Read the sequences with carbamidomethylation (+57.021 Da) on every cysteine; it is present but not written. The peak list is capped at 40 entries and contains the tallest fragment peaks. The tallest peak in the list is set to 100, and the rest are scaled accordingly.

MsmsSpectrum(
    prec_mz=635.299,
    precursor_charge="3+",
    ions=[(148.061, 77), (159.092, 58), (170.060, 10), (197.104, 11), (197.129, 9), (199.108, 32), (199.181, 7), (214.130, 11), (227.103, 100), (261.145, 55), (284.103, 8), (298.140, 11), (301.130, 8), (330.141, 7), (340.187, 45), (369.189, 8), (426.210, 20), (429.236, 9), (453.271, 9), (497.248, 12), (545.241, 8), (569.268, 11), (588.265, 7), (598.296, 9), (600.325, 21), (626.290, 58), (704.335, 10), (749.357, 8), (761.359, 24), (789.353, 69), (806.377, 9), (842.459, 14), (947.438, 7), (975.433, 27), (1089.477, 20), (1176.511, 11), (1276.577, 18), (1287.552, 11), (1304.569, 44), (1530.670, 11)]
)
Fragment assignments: y1 148.061, y2 261.145, y5 600.325, b2 214.130, b4 426.210, b5 497.248, b6 626.290, b7 789.353, b8 975.433, b9 1089.477, b9 2+ 545.241, b10 1176.511, b11 1304.569, b13 1530.670, b2-NH3 197.104, a6 598.296, a7 761.359, a8 947.438, a11 1276.577, internal-PE-CO 199.108, internal-PE 227.103, internal-WN 301.130, internal-NSQ 330.141, internal-PEI 340.187, internal-RPD 369.189, internal-PEIL 453.271, imm W 159.092
ID: GRPDAEYWNSQPEILE (prob. 99%)
Molecular formula: C84H122N22O29
Calculated monoisotopic mass: 1902.8748 Da
Intensity explained: 86%
Order not shown by the fragments: G1-R2, P3-D4, P12-E13

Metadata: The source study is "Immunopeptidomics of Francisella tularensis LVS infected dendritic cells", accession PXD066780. The study identifies MHC class II peptides from Francisella tularensis presented by mouse bone marrow-derived dendritic cells infected with the LVS strain or its dsbA deletion mutant, with lipopolysaccharide-stimulated uninfected cells as controls. It also compares the proteomes of in vitro cultured LVS and LVS dsbA mutant bacteria by label-free quantitation. These are peptides measured without any protease digest. Measured on Q Exactive.